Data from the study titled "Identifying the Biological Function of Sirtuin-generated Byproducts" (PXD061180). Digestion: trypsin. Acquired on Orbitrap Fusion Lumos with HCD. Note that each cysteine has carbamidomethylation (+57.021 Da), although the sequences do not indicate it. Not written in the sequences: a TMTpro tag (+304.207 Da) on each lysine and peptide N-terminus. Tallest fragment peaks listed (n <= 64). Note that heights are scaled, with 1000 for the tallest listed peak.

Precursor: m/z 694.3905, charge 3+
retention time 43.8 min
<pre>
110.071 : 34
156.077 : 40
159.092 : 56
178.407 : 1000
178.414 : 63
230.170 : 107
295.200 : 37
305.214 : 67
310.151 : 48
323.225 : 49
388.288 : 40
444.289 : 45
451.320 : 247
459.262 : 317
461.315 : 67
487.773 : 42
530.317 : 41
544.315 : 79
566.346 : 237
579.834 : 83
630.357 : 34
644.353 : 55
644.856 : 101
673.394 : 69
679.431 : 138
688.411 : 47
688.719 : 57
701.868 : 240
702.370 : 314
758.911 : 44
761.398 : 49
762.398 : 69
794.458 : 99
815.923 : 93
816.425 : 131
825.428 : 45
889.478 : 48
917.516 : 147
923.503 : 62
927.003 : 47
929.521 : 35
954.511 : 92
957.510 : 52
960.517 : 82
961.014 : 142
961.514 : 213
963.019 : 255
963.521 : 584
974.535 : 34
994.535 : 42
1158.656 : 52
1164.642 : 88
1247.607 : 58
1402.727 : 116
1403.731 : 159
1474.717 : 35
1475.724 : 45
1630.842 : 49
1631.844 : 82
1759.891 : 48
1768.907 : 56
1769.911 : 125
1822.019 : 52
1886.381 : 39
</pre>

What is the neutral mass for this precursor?
2080.150 Da [(m/z − 1.00728) × 3].

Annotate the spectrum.
y1 = 451.320; y2 = 566.346; y3 = 679.431; y4 = 794.458; y5 = 923.503; y6 = 994.535; y8 = 1164.642; y11 2+ = 762.398; b1 = 461.315; b5 = 917.516; b5 2+ = 459.262; b6 = 974.535; b6 2+ = 487.773; b7 2+ = 544.315; b8 = 1158.656; b8 2+ = 579.834; b9 2+ = 644.353; b10 = 1402.727; b10 2+ = 701.868; b12 = 1630.842; b12 2+ = 815.923; b3-NH3 = 688.411; b6-NH3 = 957.510; prec-NH3 3+ = 688.719; whole tag = 305.214; b10 2+ isotope = 702.370; b12 2+ isotope = 816.425; b10 isotope = 1403.731; b12 isotope = 1631.844

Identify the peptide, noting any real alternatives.
RPFPDGLAEDIDK (very strong)

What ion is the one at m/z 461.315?
Peak m/z 461.315 -> b1: the first residue (R), charge 1+.

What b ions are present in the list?
b1, b5, b6, b7, b8, b9, b10 and b12.